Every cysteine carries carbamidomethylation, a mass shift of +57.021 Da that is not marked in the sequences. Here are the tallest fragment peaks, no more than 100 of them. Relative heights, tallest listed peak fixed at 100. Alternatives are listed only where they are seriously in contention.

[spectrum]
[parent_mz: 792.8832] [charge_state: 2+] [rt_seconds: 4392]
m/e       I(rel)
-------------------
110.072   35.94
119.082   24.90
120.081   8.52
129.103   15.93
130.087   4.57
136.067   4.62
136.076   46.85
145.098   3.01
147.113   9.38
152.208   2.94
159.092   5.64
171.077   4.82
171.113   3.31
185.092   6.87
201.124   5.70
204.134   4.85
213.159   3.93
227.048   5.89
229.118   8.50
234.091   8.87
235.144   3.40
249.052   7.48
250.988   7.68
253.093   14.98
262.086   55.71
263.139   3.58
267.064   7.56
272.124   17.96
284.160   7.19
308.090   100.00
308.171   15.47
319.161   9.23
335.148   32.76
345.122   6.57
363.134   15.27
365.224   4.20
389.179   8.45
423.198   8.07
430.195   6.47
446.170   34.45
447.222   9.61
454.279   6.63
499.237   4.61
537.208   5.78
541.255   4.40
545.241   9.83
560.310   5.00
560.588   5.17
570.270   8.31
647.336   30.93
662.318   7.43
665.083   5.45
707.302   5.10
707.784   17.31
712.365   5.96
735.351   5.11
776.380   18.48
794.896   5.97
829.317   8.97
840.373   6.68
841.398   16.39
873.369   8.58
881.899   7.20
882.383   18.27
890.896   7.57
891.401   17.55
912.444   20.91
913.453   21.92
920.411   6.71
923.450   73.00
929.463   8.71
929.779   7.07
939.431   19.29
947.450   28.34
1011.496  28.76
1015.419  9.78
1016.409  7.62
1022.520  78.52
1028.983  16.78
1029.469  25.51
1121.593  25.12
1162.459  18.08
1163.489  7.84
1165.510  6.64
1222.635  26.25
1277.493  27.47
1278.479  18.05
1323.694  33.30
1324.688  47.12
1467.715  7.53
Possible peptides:
1. TCTTVVFESLQGDK, 99%
Calculated mass: 1583.7501 Da | Mass error: +1.1 ppm | Intensity explained: 39% | Cleavages seen: 11 of 13 | Protein match: Salivary cystatin-L (IscW_ISCW018603, B7PKZ2) | Position in protein: 110-123 | Measured neutral mass: 1583.752 Da
Marked peaks: 147.113 y(1) +K, 319.161 y(3) +GD, 447.222 y(4) +Q, 560.310 y(5) +L, 647.336 y(6) +S, 776.380 y(7) +E, 923.450 y(8) +F, 1022.520 y(9) +V, 1121.593 y(10) +V, 1222.635 y(11) +T, 1323.694 y(12) +T, 262.086 b(2) +TC, 363.134 b(3) +T, 662.318 b(6) +TVV, 129.103 y(1)-H2O, 130.087 y(1)-NH3, 430.195 y(4)-NH3, 345.122 b(3)-H2O, 446.170 b(4)-H2O, 545.241 b(5)-H2O, 920.411 b(8)-H2O, 234.091 a(2), 120.081 immonium F, 1324.688 y(12) 13C
Probably co-isolated: GLHDFWYESDCR/2 at m/z 792.83, with 171.113 b(2), 308.171 b(3), 335.148 y(2), 423.198 b(4), 537.208 y(4), 570.270 b(5), 829.317 y(6), 1162.459 y(8), 1277.493 y(9)

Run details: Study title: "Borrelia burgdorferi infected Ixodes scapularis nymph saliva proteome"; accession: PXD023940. Digestion: trypsin. Acquisition was done on Q Exactive.